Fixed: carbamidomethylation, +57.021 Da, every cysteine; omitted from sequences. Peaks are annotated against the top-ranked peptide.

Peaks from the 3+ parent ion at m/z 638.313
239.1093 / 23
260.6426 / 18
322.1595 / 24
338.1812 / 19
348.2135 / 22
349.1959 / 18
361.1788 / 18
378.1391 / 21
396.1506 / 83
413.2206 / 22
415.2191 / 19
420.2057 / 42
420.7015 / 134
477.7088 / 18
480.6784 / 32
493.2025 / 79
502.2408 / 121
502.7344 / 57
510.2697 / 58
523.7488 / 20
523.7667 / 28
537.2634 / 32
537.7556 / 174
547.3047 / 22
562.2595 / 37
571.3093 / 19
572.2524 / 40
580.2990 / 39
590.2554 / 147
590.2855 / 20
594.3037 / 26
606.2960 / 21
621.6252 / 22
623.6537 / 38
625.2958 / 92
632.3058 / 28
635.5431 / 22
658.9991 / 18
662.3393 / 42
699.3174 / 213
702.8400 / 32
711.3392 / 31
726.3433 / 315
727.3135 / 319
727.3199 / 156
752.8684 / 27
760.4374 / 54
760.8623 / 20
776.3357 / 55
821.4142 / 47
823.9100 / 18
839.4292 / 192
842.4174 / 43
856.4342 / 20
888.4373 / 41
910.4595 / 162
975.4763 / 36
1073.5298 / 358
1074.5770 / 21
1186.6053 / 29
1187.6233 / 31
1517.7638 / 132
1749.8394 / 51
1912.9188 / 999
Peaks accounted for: 338.1812 y2 | 510.2697 y4 | 625.2958 y5 | 726.3433 y6 | 839.4292 y7 | 910.4595 y8 | 1073.5298 y9 | 537.2634 y9++ | 1186.6053 y10 | 662.3393 y11++ | 1517.7638 y13 | 888.4373 y15++ | 420.7015 b7++ | 537.7556 b9++ | 821.4142 y7-H2O | 823.9100 y14-H2O++ | 632.3058 parent-H2O+++
Best match: HE[-18.0106]M[+15.9949]PPHIYAITDTAYR, favoured, 75%
Observed mass: 1911.917 Da

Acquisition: The sample was obtained from Mus musculus. enzyme=trypsin. Mass spectrometer: Q Exactive HF. Fragmentation method: CID.